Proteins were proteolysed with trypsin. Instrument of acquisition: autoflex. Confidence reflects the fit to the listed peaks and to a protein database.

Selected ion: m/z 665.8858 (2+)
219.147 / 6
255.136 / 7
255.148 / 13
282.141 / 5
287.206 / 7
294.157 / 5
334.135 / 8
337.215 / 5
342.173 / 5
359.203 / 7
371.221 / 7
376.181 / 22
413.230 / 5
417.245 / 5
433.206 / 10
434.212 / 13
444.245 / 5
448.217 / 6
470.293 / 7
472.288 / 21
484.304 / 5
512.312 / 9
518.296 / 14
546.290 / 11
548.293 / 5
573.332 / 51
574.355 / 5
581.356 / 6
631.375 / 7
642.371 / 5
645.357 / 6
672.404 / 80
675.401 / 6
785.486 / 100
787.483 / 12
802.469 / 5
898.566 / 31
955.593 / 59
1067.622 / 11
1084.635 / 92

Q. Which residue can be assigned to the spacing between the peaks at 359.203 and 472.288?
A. Peak-to-peak difference 113.085; matches leucine or isoleucine (L/I), residue mass 113.084.

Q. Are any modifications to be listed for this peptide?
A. None to report.

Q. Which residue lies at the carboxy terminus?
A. Arginine [R].

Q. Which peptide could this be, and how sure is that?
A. FVEGLIVTLSPR, probability 99%

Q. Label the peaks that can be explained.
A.
785.486,y7
1084.635,y10
672.404,y6
955.593,y9
573.332,y5
898.566,y8
376.181,b3
472.288,y4
518.296,a5
255.148,y2-17
546.290,b5
1067.622,y10-17
433.206,b4
359.203,y3
219.147,a2
342.173,y3-17